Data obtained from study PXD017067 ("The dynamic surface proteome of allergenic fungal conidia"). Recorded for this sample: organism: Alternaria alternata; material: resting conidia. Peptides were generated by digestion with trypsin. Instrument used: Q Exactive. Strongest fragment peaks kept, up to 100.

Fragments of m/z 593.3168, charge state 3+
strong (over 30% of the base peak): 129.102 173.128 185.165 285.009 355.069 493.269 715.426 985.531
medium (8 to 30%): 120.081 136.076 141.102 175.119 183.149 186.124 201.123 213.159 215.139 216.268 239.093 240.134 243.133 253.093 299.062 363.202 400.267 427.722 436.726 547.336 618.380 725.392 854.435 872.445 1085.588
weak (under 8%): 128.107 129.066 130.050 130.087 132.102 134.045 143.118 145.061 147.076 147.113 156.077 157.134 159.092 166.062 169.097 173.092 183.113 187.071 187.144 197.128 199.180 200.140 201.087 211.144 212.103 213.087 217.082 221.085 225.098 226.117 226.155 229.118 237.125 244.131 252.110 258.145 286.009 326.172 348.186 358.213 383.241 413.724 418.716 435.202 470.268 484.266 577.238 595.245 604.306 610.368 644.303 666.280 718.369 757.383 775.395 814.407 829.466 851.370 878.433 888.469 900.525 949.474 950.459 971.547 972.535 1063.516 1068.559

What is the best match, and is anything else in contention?
* IVEVDHNAANPAFPKR (99%)

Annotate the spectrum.
y1 175.119
y3 400.267
y4 547.336
y5 618.380
y6 715.426
y6^2 358.213
y7 829.466
y9 971.547
y10 1085.588
b2 213.159
b8 878.433
b9 949.474
b10 1063.516
y3-17 383.241
y10-17 1068.559
a2 185.165
F immonium 120.081

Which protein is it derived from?
Clathrin heavy chain (AA0117_g6083, A0A177DR56, Alternaria alternata), residues 240 to 255.

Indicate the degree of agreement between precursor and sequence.
Computed m/z 593.3163, giving +0.8 ppm error.

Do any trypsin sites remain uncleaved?
Yes, 1; the enzyme did not cut after K15.